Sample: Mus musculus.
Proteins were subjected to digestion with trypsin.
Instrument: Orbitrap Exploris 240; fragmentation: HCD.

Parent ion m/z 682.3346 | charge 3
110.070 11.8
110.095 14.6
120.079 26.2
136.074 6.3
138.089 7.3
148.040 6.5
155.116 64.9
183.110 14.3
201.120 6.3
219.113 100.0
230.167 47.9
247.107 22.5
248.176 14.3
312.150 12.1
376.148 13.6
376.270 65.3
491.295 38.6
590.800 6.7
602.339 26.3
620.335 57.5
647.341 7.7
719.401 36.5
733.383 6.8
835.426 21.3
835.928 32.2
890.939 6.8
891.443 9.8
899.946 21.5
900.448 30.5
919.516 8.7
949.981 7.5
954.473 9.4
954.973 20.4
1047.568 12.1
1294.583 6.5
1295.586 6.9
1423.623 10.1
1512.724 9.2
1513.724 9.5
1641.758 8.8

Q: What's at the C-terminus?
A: Lysine, written K.

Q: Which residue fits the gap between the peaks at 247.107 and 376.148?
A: The observed gap, 129.041, agrees with the residue mass of glutamate (E), 129.043.

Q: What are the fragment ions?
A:
- 219.113: a2
- 376.270: y1
- 620.335: y3
- 230.167: cleaved tag
- 491.295: y2
- 719.401: y4
- 835.928: y13 2+ M+1
- 900.448: y14 2+ M+1
- 602.339: y9 2+
- 120.079: imm F
- 247.107: b2
- 899.946: y14 2+
- 835.426: y13 2+
- 183.110: b2-CH4SO
- 376.148: b3
- 1047.568: y8
- 312.150: b3-CH4SO
- 891.443: y14-H2O 2+ M+1
- 919.516: y6
- 733.383: y11 2+
- 890.939: y14-H2O 2+
- 201.120: internal-SI

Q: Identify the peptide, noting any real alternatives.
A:
1) M(+15.99)VEGFFDRGASIVEDK(+229.16) 0.99

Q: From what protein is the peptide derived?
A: Glutamate dehydrogenase 1, mitochondrial (Glud1, P26443), residues 69 to 84.

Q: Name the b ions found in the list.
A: b2 and b3.

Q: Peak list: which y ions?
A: y1, y2, y3, y4, y6, y8, y9, y11, y13 and y14.

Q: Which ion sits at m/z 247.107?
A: Peak at m/z 247.107, assigned b2: the first 2 residues (MV), charge 1+.